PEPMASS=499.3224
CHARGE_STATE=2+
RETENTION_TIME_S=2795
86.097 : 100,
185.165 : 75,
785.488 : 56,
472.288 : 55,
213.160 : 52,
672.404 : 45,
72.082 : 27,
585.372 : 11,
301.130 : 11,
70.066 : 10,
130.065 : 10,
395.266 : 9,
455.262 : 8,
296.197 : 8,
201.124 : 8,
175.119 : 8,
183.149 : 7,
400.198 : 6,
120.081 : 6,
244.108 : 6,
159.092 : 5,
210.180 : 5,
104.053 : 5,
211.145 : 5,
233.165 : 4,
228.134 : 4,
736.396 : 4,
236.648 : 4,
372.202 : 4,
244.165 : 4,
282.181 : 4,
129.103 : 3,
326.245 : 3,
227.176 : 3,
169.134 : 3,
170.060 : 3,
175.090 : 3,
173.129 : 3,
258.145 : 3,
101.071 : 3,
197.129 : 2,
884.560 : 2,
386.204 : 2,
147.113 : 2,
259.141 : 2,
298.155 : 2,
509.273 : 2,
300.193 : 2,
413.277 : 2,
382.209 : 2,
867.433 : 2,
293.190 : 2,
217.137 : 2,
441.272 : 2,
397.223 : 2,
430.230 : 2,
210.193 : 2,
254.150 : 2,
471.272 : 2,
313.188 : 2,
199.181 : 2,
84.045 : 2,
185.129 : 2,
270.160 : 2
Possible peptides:
- LVISIPVTR (99%)
Mods: none
Monoisotopic mass: 996.6332 Da
Share of listed intensity explained: 79%
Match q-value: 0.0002
From protein: Slr1100 protein (slr1100, P72744)
Position in protein: 87-95
Peak labels:
70.066	immonium P
72.082	immonium V
86.097	immonium L/I
169.134	PV-28 internal
173.129	IS-28 internal
175.119	y1
183.149	IP-28 internal
185.165	a2
197.129	PV internal
201.124	IS internal
211.145	IP internal
213.160	b2
228.134	y4-17(2+)
236.648	y4(2+)
259.141	y2-17
282.181	VIS-18 internal
293.190	y5(2+)
300.193	VIS internal
326.245	b3
395.266	b4-18
413.277	b4
455.262	y4-17
472.288	y4
585.372	y5
672.404	y6
785.488	y7
884.560	y8

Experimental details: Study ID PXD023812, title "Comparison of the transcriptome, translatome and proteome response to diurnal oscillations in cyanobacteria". The sample under study is from Synechocystis sp. PCC 6803 substr. GT-I. Bead-beating lysis in 8 M urea/TEAB, DTT/CAA reduction-alkylation, Lys-C then trypsin digestion, C18 Sep-Pak cleanup; nanoLC on 50 cm C18 column, 90 min gradient, Q Exactive HF data-dependent Top 8 acquisition. Conditions of this sample: strain: PCC 6803 substrain GT-I; material: cells; medium: BG-11; setting: turbidostat photobioreactor, artificial day-night light regime, 7% CO2. Cleaved with trypsin. Fragmentation was carried out by HCD, with Q Exactive HF as the instrument.